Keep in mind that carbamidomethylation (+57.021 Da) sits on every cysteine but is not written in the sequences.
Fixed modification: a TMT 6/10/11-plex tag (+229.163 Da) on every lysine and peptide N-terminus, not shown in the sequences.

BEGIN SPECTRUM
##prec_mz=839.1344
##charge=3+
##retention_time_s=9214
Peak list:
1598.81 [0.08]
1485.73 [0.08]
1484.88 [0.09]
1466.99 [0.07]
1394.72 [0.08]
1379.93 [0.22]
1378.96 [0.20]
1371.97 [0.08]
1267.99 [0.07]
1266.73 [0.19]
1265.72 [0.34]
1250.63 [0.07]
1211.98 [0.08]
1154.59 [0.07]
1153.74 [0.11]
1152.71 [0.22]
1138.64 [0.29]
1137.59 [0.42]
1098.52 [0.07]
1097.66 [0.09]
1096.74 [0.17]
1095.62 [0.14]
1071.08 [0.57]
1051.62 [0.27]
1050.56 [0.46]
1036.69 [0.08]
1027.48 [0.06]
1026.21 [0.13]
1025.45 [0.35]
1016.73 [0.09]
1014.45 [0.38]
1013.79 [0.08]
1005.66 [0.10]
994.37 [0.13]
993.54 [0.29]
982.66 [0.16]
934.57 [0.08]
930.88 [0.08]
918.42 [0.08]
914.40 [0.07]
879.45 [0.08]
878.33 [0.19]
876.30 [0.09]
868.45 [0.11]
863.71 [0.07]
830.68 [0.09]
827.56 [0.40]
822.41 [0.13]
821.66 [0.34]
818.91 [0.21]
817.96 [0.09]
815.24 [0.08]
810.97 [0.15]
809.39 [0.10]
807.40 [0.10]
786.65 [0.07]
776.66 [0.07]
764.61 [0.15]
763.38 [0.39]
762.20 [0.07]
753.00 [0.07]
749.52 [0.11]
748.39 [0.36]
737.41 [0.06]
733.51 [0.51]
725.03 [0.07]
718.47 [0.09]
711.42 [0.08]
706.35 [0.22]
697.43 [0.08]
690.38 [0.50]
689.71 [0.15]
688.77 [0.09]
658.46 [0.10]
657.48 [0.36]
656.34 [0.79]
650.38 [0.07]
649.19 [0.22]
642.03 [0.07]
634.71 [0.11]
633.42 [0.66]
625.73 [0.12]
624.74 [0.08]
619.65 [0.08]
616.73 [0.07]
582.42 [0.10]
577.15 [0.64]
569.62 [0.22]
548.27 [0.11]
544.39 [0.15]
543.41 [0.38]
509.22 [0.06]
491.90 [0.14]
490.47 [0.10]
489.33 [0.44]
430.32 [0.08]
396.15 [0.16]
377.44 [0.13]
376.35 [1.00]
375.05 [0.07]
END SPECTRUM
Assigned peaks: y1 +K = 376.35, y2 +I = 489.33, y4 +GC = 706.35, y5 +G = 763.38, y7 +DD = 993.54, y8 +G = 1050.56, y9 +S = 1137.59, y10 +L = 1250.63, y10^2 = 625.73, b2 +SL = 430.32, b3 +L = 543.41, b4 +L = 656.34, b7 +PND = 982.66, b8 +L = 1095.62, b9 +G = 1152.71, b10 +L = 1265.72, b10^2 = 633.42, b11 +L = 1378.96, b11^2 = 690.38, b12^2 +S = 733.51, b13^2 +G = 762.20, b18^2 = 1014.45, b13-18^2 = 753.00, y1 13C = 377.44, y2 13C = 490.47, b3 13C = 544.39, b4 13C = 657.48, y7 13C = 994.37, y8 13C = 1051.62, y9 13C = 1138.64, b9 13C = 1153.74, b10 13C = 1266.73
Best candidate: SLLLPNDLGLLSGDDGGCIK (prob. 0.99)
Monoisotopic mass: 2514.3769 Da; Mass error: +1.8 ppm; Source protein: Coatomer subunit delta (CopD) (PAPYR_8079, A0ABQ8UIF6); Residues: 193-212; Peptide ends: one end was not made by the enzyme

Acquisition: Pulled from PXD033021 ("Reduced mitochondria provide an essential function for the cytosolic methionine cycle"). Organism(s): Paratrimastix pyriformis. Sample details: material: cells; tmt channels: differential centrifugation subcellular fractions (LOPIT). Cleaved with trypsin. For these measurements the instrument was Orbitrap Fusion and fragmentation was done by CID. Fragment m/z values are accurate only to about 0.5.